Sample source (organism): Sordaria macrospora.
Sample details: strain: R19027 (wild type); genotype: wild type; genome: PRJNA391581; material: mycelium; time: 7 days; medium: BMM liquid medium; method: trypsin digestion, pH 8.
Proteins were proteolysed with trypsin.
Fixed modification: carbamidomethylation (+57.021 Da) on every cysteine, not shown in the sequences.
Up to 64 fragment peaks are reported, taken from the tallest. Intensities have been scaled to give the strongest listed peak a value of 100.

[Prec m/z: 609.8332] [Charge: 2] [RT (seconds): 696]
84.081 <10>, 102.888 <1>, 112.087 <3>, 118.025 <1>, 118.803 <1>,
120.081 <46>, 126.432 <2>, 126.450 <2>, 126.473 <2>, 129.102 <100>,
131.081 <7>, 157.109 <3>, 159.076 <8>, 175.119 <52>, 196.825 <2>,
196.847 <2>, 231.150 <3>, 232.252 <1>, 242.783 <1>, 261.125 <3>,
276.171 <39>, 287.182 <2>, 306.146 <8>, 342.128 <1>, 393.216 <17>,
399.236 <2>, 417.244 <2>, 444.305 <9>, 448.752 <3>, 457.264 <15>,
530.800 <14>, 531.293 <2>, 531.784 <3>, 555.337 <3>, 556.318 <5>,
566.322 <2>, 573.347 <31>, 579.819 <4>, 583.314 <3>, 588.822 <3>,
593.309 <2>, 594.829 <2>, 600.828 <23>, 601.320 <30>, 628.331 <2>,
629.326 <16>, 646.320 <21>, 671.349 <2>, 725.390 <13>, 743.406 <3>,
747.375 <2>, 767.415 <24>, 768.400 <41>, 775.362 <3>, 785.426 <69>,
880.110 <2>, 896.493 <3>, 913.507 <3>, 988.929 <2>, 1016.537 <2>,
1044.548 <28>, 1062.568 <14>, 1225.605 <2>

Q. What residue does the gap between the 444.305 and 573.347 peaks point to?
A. The separation is 129.042, consistent with glutamate (E) at residue mass 129.043.

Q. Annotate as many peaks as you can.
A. 175.119 y1 +R; 444.305 y3 +LR; 573.347 y4 +E; 785.426 y6 +PD; 393.216 y6++; 457.264 y7++ +K; 530.800 y8++ +F; 566.322 y9++ +A; 159.076 b2 +SA; 306.146 b3 +F; 531.293 b5 +KP; 646.320 b6 +D; 775.362 b7 +E; 1044.548 b9 +LR; 157.109 y1-H2O; 555.337 y4-H2O; 556.318 y4-NH3; 671.349 y5-NH3; 767.415 y6-H2O; 768.400 y6-NH3; 896.493 y7-NH3; 448.752 y7-NH3++; 131.081 a2; 600.828 prec-H2O++; 601.320 prec-NH3++; 276.171 internal FK; 342.128 internal PDE; 399.236 internal ELR; 84.081 K-NH3 immonium; 112.087 R-NH3 immonium; 120.081 F immonium

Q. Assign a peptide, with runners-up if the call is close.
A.
  SAFKPDELRR 99%

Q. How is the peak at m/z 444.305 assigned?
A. The ion at m/z 444.305 is y3, corresponding to the last 3 residues (LRR), charge 1+.